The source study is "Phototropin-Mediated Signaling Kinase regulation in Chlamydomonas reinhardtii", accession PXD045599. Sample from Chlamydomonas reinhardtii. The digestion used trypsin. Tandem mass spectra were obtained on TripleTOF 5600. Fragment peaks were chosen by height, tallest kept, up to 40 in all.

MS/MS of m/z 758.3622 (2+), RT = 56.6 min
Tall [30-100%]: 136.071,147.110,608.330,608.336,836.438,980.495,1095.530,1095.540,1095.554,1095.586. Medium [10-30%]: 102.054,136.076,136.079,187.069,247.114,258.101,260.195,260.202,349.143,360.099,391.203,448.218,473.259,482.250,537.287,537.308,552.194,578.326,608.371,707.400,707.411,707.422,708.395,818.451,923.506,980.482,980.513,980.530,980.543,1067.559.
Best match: AGEYDGSEVAGGYIK (confidence 99%)
Modifications: none; Intensity explained: 35%; Backbone bonds with an ion: 8 of 14; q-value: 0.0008; Protein match: RRM domain-containing protein (CHLRE_06g275100v5, A0A2K3DNK6); Location: 406-420; Taxon: Chlamydomonas reinhardtii; Residues the ladder does not order: A1-Y4, G6-S7, G11-Y13
Fragment annotation:
147.11  y1 +K
260.20  y2 +I
537.31  y5 +GGY
608.34  y6 +A
707.41  y7 +V
836.44  y8 +E
980.51  y10 +GS
1095.53  y11 +D
818.45  y8-H2O
482.25  y10-NH3²⁺
102.05  E immonium
136.08  Y immonium